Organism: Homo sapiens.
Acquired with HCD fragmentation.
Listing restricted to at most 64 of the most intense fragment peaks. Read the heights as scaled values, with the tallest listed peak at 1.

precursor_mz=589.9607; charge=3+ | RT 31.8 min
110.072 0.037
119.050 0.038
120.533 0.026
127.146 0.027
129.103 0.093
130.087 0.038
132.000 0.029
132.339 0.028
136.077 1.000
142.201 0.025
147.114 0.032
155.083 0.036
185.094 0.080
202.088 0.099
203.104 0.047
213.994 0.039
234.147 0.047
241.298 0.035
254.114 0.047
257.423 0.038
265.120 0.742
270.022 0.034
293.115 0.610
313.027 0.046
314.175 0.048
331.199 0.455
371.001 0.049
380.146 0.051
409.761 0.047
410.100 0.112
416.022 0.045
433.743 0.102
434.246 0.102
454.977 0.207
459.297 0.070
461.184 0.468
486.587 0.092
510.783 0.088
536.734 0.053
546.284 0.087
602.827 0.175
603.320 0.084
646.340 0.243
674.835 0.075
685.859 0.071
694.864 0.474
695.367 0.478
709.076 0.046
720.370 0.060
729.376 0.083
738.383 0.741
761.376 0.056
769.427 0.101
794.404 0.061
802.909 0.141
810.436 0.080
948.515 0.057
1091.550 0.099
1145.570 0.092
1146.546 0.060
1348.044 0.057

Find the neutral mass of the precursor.
1766.860 Da, from (m/z − 1.00728) × 3.

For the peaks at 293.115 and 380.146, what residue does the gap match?
The gap equals 87.031 and corresponds to serine (S), which has a residue mass of 87.032.

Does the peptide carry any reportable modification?
Modifications to report: none.

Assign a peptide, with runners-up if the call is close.
YESPSLGSHSTYKPSK
Assignment confidence: very strong, 99%

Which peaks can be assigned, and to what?
immonium H (110.07); y1-H2O (129.10); y1-NH3 (130.09); immonium Y (136.08); y1 (147.11); int SP (185.09); y2 (234.15); a2 (265.12); b2 (293.12); y3-NH3 (314.18); y3 (331.20); b3 (380.15); y4 (459.30); y10 2+ (546.28); y11 2+ (602.83); y12 2+ (646.34); y13-H2O 2+ (685.86); y13 2+ (694.86); y13 2+ M+1 (695.37); y14-H2O 2+ (729.38); y14 2+ (738.38); y15-NH3 2+ (794.40); y15 2+ (802.91); y7 (810.44); y10 (1091.55)

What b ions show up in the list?
b2 and b3.

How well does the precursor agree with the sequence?
The m/z calculates to 589.9565, so the error is +7.2 ppm.

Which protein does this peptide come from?
Putative ribosome-binding factor A, mitochondrial (RBFA, Q8N0V3), residues 58 to 73.